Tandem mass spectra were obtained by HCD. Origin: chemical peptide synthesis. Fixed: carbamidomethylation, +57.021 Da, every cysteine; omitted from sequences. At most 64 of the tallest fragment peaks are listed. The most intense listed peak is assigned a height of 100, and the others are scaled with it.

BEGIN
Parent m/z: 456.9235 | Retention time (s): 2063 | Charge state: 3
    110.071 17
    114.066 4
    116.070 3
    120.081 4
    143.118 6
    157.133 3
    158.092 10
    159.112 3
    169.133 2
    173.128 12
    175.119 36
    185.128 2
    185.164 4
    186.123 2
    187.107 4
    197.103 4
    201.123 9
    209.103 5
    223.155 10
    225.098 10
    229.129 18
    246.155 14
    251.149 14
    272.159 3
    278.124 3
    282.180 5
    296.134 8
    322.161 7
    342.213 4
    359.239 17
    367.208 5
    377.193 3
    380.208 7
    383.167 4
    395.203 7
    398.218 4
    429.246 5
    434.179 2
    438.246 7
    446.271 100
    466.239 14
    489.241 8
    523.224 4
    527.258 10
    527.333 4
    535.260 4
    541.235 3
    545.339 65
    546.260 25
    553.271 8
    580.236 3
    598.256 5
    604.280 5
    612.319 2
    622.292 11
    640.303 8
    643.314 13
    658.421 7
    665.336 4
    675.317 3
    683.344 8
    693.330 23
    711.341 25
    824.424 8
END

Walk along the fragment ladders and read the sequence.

Precursor (3+) at m/z 456.9235: neutral mass 1367.749 Da.

From a start of water plus a proton (19.018), the y ions read from the C-terminal end:
y1 175.119: +156.101 = R
y2 246.155: +71.036 = A
y3 359.239: +113.084 = L/I
y4 446.271: +87.032 = S
y5 545.339: +99.068 = V
y6 658.421: +113.082 = L/I
How far from the last y ion to MH+? 710.33 = a gap of unknown composition

With a proton (1.007) as the starting point, the b ladder from the N-terminus reads:
b 395.203: +394.196 = a gap of unknown composition
b 466.239: +71.036 = A
b 553.271: +87.032 = S
b 640.303: +87.032 = S
b 711.341: +71.038 = A
b 824.424: +113.083 = L/I

Reading, N- to C-terminus: <394.196>ASSALVSLAR (unresolved stretches are given as masses). Leu and Ile weigh the same, so both are written L.

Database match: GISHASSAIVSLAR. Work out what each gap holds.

The gap of 394.196 is GISH, calculated 394.196.
Whole peptide: calculated 1367.752 Da, measured 1367.749.

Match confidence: confident
Peak annotations:
y1: 175.119
y2: 246.155
y3: 359.239
y4: 446.271
y5: 545.339
y6: 658.421
b4: 395.203
b5: 466.239
b6: 553.271
b7: 640.303
b8: 711.341
b9: 824.424
y1-NH3: 158.092
y2-NH3: 229.129
y3-NH3: 342.213
y4-NH3: 429.246
y5-H2O: 527.333
b4-H2O: 377.193
b6-H2O: 535.260
b7-H2O: 622.292
b8-H2O: 693.330
a2: 143.118
a4: 367.208
a5: 438.246
a8: 683.344
int AI-CO: 157.133
int VS-CO: 159.112
int IS-CO: 173.128
int AI: 185.128
int VS: 187.107
int SH-CO: 197.103
int IS: 201.123
int HA: 209.103
int SH: 225.098
int SAI: 272.159
int SHA-H2O: 278.124
int SHA: 296.134
int SHAS: 383.167
immonium H: 110.071
Another precursor seems to contribute: HLFEISPGGAGER (3+, m/z 457.23): b2 251.149, b3 398.218, y5 489.241, b4 527.258, y6 546.260, y7 643.314